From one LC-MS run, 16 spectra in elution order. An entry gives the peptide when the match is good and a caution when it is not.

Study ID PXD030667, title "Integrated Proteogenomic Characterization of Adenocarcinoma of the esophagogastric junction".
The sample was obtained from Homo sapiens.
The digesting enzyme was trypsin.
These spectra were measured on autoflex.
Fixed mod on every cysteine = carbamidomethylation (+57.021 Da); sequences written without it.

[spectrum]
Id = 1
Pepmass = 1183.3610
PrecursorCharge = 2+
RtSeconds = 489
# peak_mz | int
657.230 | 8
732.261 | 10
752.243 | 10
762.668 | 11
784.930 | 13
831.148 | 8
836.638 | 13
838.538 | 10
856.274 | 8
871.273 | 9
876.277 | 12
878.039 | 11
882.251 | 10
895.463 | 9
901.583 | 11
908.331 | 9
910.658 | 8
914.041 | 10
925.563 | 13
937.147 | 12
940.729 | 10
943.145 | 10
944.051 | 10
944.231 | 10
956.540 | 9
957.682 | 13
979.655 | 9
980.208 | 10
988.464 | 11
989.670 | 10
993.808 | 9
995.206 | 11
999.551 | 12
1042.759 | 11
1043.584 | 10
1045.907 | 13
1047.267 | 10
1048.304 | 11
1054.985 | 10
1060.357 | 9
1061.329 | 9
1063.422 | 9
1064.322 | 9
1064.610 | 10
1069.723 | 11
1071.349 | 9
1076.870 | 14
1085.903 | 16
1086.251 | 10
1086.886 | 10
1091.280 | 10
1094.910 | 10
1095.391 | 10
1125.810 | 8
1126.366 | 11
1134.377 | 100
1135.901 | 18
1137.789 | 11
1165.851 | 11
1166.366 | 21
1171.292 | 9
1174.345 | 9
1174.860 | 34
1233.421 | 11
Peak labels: no ion series assigned
Possible peptides: no peptide assigned

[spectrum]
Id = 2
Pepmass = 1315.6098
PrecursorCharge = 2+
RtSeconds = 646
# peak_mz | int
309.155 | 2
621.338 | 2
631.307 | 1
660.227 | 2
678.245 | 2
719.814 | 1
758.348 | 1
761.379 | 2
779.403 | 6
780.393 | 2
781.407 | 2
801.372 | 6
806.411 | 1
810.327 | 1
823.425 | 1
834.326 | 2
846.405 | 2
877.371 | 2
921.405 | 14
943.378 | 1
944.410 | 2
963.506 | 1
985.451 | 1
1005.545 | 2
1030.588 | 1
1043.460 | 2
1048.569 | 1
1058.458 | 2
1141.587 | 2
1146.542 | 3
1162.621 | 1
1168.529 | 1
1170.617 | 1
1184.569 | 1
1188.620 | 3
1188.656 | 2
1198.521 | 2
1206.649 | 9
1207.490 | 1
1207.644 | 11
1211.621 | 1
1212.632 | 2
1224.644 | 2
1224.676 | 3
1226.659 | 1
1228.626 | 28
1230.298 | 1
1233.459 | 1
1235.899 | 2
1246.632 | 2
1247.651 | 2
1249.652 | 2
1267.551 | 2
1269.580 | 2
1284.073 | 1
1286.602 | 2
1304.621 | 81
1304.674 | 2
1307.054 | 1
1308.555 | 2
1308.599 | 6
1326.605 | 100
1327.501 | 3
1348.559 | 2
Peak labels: no ion series assigned
Possible peptides: unidentified

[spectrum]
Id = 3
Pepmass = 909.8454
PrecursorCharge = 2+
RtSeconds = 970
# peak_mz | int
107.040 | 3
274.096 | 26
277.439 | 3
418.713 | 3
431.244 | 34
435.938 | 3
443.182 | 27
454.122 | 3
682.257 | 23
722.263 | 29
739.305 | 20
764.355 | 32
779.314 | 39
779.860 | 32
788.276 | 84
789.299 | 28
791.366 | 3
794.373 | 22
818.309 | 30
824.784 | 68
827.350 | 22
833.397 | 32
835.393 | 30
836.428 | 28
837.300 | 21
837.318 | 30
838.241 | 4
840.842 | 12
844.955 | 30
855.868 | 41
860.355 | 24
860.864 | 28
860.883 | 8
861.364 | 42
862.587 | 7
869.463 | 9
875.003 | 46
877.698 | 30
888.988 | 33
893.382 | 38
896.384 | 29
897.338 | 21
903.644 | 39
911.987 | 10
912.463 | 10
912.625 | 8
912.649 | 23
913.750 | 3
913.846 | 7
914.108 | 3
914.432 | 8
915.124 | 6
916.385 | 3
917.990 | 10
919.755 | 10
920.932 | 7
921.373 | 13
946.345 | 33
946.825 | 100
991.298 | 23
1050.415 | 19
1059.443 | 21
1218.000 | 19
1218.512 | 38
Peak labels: no ion series assigned
Possible peptides: no reliable match

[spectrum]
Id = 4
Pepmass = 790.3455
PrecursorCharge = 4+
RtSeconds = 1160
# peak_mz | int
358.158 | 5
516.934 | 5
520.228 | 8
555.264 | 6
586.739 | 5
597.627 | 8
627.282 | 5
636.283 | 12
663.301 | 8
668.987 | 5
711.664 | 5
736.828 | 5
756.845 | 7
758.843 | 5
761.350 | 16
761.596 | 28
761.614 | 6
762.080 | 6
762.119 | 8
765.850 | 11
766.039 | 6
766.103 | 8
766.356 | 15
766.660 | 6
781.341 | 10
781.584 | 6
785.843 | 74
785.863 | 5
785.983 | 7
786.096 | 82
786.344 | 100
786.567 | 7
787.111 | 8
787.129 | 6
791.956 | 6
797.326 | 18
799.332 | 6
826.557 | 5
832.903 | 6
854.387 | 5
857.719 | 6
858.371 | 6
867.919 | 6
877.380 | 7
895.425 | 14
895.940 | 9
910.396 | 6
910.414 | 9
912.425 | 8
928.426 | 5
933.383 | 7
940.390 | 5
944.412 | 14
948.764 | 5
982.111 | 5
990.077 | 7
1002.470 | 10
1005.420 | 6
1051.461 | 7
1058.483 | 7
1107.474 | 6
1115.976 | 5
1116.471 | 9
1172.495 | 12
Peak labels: no ion series assigned
Possible peptides: no reliable match

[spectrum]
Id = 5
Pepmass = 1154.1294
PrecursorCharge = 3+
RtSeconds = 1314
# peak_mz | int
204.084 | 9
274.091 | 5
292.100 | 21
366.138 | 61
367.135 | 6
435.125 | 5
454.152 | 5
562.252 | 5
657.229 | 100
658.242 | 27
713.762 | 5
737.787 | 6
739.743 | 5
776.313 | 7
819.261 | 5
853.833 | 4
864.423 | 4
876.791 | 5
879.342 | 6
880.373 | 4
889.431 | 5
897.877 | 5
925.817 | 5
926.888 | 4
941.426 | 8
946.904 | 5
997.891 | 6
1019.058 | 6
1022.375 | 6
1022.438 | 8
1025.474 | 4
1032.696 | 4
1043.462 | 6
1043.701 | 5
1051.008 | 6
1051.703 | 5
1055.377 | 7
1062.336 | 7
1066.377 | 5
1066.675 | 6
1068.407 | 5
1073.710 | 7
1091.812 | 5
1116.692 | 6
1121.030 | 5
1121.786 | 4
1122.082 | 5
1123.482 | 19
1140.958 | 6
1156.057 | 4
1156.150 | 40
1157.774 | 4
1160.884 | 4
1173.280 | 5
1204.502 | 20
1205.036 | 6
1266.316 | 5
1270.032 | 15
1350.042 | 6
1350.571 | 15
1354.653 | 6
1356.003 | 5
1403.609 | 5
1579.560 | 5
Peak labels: no ion series assigned
Possible peptides: none found

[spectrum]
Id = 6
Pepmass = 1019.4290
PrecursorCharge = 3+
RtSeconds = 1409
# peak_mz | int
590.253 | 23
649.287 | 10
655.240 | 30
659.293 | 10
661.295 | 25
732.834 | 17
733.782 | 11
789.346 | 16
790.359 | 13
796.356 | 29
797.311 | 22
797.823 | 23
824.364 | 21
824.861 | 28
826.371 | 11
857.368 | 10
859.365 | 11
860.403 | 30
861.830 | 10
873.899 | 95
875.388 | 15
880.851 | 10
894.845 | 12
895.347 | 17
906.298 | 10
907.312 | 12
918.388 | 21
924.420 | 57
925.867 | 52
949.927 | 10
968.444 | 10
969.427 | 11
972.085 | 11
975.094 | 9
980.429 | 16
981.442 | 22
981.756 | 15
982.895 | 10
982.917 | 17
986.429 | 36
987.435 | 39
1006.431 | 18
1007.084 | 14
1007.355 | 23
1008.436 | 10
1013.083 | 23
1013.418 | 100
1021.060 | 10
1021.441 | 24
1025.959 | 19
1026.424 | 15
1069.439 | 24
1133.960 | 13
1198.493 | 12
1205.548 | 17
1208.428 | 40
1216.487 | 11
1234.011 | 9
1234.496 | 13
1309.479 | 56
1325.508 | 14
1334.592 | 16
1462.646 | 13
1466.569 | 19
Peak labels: no ion series assigned
Possible peptides: no peptide assigned

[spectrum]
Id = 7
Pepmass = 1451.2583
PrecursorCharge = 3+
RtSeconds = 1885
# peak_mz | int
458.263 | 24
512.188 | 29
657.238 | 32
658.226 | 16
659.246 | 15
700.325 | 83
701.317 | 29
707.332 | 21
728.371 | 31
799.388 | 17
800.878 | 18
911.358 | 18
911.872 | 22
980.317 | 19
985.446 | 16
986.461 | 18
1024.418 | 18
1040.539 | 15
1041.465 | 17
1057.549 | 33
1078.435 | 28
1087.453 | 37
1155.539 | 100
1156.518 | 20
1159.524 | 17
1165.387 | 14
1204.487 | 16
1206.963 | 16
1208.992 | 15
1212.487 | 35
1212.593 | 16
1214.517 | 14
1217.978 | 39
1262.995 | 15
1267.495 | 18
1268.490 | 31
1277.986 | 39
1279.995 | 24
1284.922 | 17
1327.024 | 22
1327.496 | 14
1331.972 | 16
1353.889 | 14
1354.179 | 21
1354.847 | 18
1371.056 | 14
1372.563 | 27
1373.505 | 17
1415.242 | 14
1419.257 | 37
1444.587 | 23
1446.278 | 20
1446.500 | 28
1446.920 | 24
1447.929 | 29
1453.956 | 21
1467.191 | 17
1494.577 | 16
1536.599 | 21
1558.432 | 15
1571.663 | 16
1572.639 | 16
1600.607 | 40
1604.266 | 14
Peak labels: no ion series assigned
Possible peptides: none found

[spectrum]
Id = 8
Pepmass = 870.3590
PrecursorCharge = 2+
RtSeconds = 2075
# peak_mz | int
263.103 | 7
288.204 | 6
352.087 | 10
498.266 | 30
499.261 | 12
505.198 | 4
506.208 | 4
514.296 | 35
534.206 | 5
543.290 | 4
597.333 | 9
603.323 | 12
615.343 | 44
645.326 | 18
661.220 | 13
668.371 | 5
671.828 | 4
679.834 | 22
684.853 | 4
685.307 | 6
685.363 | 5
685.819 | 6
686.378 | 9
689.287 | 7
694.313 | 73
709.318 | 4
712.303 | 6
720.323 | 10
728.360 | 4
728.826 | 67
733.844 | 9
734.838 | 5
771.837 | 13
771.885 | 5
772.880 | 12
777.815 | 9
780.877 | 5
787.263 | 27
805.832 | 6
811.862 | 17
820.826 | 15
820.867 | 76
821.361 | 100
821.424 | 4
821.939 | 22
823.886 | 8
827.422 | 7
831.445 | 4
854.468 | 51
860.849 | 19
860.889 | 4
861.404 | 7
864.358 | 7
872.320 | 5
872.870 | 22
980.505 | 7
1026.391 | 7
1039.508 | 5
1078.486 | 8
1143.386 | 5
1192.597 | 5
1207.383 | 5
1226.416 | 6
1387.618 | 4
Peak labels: no ion series assigned
Possible peptides: no confident match

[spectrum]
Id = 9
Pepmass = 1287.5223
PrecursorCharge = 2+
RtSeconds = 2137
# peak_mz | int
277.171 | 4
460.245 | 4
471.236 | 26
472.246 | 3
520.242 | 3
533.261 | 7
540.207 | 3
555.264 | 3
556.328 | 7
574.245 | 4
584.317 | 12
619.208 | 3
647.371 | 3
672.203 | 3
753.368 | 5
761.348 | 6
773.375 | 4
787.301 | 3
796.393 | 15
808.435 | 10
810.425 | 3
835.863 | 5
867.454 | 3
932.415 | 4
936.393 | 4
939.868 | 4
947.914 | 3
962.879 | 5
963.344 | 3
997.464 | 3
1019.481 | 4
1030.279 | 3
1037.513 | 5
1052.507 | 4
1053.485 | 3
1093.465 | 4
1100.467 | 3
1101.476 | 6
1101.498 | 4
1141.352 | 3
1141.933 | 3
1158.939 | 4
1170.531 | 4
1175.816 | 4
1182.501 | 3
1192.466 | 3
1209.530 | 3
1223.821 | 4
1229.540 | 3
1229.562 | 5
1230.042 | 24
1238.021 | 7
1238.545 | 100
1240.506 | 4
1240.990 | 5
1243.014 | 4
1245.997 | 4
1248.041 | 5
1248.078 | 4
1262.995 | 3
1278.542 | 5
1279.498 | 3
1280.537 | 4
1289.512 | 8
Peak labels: no ion series assigned
Possible peptides: unknown

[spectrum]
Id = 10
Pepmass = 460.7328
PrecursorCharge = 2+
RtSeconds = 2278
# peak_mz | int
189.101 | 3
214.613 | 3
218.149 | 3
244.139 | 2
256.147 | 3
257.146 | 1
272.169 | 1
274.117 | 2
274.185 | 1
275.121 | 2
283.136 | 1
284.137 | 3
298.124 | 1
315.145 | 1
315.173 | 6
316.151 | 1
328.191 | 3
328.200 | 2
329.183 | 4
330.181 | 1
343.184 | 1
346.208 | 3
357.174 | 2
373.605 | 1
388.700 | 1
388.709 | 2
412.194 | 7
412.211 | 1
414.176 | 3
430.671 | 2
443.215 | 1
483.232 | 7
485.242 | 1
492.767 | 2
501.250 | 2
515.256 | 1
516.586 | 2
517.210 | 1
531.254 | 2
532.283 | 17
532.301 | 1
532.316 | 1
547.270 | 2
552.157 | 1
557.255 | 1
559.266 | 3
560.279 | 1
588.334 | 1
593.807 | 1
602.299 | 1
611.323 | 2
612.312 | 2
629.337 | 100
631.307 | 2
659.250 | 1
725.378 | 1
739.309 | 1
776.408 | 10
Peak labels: {"y2": 218.149, "y3": 346.208, "y4": 532.283, "y5": 629.337, "y5++": 315.173, "y6": 776.408, "y6++": 388.709, "y3-H2O": 328.200, "y3-NH3": 329.183, "y4-NH3": 515.256, "y5-NH3": 612.312, "b3-H2O": 274.117, "b5-H2O": 557.255, "internal-PW": 284.137, "internal-WQ": 315.145, "internal-PWQ": 412.194, "internal-PWQA": 483.232, "internal-FPWQ": 559.266}
Possible peptides:
1) GSFPWQAK (95%)
Formula: C44H61N11O11; Precursor error: -4.5 ppm; Share of listed intensity explained: 73%

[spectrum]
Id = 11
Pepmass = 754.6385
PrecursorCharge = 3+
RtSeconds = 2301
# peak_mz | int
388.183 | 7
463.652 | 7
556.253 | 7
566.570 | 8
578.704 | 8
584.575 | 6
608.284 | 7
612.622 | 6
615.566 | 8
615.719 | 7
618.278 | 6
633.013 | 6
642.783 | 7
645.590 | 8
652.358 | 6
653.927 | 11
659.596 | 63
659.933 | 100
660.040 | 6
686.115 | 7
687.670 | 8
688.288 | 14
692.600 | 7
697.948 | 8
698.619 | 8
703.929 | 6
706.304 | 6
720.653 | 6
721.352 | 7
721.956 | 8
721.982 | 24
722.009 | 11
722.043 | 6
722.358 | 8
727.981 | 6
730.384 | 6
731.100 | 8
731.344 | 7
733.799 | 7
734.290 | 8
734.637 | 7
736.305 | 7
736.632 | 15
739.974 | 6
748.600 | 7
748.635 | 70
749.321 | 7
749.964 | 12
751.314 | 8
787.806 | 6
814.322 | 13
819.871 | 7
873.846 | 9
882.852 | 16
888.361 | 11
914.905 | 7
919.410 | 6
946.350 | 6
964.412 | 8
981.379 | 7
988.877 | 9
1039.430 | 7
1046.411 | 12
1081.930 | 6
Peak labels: no ion series assigned
Possible peptides: no confident match

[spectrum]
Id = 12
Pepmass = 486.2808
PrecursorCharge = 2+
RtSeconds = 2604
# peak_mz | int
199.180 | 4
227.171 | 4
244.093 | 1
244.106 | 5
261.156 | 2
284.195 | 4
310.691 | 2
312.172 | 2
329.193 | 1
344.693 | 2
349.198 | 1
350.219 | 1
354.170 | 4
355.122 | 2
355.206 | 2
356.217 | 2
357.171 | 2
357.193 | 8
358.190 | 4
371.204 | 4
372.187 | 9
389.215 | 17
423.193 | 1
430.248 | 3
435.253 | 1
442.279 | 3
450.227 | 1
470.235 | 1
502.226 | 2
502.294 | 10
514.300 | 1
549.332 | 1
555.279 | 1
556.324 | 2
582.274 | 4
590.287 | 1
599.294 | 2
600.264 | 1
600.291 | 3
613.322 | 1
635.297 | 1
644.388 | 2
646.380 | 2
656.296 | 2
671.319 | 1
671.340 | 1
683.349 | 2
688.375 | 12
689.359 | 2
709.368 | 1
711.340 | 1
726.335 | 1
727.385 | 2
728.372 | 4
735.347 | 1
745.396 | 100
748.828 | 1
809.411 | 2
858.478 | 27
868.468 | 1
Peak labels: {"y2": 261.156, "y3": 389.215, "y4": 502.294, "y5": 688.375, "y5++": 344.693, "y6": 745.396, "y7": 858.478, "b2": 227.171, "b3": 284.195, "y3-H2O": 371.204, "y3-NH3": 372.187, "y5-NH3": 671.340, "y6-NH3": 728.372, "a2": 199.180, "internal-GW": 244.106, "internal-LGW": 357.193}
Possible peptides:
1) LLGWIQNK (95%)
Formula: C46H74N12O11; Precursor error: -13.3 ppm; Share of listed intensity explained: 73%

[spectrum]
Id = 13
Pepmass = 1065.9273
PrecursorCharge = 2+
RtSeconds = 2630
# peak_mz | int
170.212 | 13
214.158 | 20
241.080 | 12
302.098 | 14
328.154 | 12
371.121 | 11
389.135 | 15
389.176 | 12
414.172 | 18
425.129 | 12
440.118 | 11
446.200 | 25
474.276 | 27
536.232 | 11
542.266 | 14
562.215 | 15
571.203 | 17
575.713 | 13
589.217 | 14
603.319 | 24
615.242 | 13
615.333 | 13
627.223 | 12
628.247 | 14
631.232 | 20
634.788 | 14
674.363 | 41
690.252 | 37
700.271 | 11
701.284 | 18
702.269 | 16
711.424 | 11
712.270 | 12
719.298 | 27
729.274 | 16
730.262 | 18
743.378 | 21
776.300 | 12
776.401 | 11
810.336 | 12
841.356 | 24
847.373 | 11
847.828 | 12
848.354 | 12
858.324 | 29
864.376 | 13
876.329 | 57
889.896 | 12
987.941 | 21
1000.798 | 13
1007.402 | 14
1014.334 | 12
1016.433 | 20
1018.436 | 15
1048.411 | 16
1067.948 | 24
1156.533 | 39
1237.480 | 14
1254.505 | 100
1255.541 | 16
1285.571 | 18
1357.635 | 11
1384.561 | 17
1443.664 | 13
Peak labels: no ion series assigned
Possible peptides: none found

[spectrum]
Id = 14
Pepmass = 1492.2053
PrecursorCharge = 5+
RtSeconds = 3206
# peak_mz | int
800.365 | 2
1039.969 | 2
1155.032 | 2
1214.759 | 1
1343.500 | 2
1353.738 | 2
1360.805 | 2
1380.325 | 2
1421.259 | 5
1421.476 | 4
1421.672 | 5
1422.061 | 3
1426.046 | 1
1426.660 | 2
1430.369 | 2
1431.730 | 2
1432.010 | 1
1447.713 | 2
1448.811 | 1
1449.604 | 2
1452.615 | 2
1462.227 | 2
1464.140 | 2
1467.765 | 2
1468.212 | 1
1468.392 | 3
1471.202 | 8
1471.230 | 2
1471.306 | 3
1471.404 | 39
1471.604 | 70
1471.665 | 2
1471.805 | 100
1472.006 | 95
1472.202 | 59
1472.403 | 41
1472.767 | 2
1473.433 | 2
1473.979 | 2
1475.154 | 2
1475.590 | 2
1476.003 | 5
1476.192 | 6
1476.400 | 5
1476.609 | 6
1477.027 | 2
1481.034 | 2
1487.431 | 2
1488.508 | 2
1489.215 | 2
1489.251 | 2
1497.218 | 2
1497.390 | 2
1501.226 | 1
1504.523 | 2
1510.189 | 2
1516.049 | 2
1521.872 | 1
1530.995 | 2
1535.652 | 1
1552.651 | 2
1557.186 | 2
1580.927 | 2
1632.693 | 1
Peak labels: no ion series assigned
Possible peptides: no peptide assigned

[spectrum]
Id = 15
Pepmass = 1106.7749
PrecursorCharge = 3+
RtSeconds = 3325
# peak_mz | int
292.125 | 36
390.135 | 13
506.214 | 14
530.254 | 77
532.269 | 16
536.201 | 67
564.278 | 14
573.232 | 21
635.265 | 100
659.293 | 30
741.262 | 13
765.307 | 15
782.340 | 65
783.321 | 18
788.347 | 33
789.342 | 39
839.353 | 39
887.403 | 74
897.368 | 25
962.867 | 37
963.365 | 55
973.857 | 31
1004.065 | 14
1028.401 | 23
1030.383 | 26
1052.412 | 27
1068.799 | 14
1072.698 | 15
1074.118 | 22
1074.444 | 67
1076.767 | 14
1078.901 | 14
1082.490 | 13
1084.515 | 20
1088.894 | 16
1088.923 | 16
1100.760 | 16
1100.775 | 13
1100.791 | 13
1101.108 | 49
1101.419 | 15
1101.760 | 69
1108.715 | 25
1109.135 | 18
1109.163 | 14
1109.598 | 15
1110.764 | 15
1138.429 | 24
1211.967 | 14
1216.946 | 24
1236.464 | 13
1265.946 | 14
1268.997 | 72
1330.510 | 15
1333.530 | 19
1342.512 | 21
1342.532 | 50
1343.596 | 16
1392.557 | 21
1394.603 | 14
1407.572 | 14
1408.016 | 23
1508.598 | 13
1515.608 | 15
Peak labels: no ion series assigned
Possible peptides: none found

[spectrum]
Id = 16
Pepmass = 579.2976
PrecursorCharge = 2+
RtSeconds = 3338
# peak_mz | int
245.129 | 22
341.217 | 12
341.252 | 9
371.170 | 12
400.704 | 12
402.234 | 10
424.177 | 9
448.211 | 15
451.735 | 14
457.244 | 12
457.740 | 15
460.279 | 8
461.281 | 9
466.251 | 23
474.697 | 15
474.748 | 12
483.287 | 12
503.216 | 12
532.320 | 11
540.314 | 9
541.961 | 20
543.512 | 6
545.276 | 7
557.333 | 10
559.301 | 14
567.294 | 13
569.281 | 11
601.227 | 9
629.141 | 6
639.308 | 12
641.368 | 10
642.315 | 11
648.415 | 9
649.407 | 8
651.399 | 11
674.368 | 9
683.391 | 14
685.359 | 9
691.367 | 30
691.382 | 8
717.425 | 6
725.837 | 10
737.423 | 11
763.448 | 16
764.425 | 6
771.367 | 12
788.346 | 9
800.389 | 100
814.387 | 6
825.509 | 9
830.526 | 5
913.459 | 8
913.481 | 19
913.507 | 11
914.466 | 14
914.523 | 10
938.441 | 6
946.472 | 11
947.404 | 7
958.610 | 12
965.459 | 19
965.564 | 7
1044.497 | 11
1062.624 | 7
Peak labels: {"y4": 402.234, "y7": 800.389, "y7++": 400.704, "y8": 913.481, "y8++": 457.244, "b2": 245.129}
Possible peptides:
1) IMLPWDPTGK (40%)